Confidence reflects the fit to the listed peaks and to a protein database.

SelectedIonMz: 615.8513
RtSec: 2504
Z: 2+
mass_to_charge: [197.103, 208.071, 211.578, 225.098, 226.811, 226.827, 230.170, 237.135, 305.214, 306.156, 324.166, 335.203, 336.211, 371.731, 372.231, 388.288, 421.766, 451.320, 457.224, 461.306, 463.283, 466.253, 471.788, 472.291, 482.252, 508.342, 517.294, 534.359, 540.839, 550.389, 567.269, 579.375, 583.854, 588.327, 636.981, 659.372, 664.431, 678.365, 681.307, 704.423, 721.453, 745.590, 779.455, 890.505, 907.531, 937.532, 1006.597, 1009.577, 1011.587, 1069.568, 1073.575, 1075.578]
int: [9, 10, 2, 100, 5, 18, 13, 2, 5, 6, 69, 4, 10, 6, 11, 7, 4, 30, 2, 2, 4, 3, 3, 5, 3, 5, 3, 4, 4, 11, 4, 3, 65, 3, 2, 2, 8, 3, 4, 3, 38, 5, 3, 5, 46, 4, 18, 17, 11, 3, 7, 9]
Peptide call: SHVWGNVK[+304.2071]
Reliability: confident
PTMs: a TMTpro tag on K8
Elemental formula: C50[13C]7H88N14[15N]2O14
Backbone bonds with an ion: 6 of 7
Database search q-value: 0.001
Measured neutral mass: 1229.688 Da
Peak identities:
a2	197.10
b2	225.10
HV internal	237.14
cleaved tag	305.21
b3-H2O	306.16
b3	324.17
y1	451.32
y2	550.39
b5	567.27
y3	664.43
b6	681.31
y4-NH3	704.42
y4	721.45
y5-NH3	890.51
y5	907.53
y6	1006.60

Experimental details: Peptides were produced with trypsin as the protease. Instrument used: Orbitrap Fusion Lumos.